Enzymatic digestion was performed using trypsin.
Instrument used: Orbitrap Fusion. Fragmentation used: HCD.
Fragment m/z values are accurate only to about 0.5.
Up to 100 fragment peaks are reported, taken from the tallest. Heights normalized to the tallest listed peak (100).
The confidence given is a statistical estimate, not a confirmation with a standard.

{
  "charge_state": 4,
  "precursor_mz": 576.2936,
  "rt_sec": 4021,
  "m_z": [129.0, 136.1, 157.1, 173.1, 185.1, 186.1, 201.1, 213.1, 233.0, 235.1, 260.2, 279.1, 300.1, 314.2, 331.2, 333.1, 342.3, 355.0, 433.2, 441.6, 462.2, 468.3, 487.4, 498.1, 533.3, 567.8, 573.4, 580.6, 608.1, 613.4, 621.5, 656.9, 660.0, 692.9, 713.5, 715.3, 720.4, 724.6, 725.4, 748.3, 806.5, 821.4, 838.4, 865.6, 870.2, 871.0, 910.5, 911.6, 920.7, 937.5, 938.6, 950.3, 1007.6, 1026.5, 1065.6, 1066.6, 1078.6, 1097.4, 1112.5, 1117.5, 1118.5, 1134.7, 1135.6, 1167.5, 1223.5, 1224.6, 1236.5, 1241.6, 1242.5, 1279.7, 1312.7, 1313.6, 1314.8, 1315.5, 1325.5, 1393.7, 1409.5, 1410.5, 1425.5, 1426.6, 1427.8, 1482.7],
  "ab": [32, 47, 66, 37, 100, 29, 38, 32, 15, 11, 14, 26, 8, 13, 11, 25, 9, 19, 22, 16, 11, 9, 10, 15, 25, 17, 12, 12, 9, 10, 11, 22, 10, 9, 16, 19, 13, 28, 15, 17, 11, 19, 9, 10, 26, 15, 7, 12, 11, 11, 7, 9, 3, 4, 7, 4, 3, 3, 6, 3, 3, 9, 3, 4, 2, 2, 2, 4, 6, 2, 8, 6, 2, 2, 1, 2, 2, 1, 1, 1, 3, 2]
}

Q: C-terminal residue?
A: Lysine, K.

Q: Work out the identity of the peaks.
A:
- 129.0: y(1)-H2O
- 136.1: imm. Y
- 157.1: a(2)
- 185.1: b(2)
- 260.2: y(2)
- 314.2: y(3)-NH3
- 331.2: y(3)
- 468.3: y(4)
- 580.6: y(15) 3+
- 621.5: y(10) 2+
- 656.9: y(11) 2+
- 713.5: y(12) 2+
- 821.4: y(14) 2+
- 870.2: y(15) 2+
- 910.5: y(7)
- 911.6: y(16)-H2O 2+
- 920.7: y(16) 2+
- 1007.6: y(8)-H2O
- 1078.6: b(19) 2+
- 1112.5: y(9)
- 1241.6: y(10)
- 1312.7: y(11)
- 1313.6: y(11) iso1

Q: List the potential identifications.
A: AIYDTPCILAESDKWQHALK [99%]

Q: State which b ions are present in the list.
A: b2 and b19.

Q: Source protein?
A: 26S proteasome non-ATPase regulatory subunit 12 (Psmd12, Q7ZTL2), residues 261 to 280; it is shared, with other genes numbering 2.

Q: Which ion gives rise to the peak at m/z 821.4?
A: The ion y(14) 2+ gives the peak at m/z 821.4; it corresponds to the last 14 residues (CILAESDKWQHALK), charge 2+.

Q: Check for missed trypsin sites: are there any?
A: The missed-cleavage count is 1, with no cut after K14.